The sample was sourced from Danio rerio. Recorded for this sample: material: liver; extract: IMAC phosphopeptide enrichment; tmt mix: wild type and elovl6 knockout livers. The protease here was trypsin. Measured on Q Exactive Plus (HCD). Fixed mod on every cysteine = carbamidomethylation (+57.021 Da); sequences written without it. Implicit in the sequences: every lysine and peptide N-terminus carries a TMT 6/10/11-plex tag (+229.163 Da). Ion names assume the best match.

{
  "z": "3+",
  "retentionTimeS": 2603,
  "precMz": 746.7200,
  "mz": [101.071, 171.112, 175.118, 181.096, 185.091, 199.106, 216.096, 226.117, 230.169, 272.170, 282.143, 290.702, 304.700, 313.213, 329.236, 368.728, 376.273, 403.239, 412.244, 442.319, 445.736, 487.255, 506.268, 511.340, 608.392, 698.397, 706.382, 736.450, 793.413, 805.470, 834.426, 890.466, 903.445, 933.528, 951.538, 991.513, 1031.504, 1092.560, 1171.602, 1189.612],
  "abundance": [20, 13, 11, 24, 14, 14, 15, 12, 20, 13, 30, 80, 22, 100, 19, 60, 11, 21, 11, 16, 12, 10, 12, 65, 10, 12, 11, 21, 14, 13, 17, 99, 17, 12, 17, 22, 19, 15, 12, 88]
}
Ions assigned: [(175.118, "y_1"), (272.170, "y_2"), (506.268, "y_4"), (793.413, "y_7"), (890.466, "y_8"), (445.736, "y_8 2+"), (991.513, "y_9"), (1092.560, "y_10"), (1189.612, "y_11"), (329.236, "b_1"), (442.319, "b_2"), (834.426, "b_5"), (487.255, "y_9-H2O 2+"), (1171.602, "y_11-H2O"), (511.340, "b_3-H3PO4"), (608.392, "b_4-H3PO4"), (736.450, "b_5-H3PO4"), (903.445, "b_6-H2O"), (951.538, "b_7-H3PO4"), (1031.504, "b_7-H2O"), (171.112, "internal PT-CO"), (181.096, "internal PT-H2O"), (185.091, "internal PS"), (199.106, "internal PT"), (216.096, "internal QS"), (226.117, "internal PQ"), (101.071, "Imm-Q"), (230.169, "intact tag")]
ID: VLS[Phospho]PQSQPTTPSSLSFPR
Est. probability: 0.99
Protein match: Protein capicua homolog isoform X1 (cica, A0A8M1RP12)
Observed mass: 2237.138 Da
Order taken from the database: S3-Q5, S6-Q7, S12-L14, S15-F16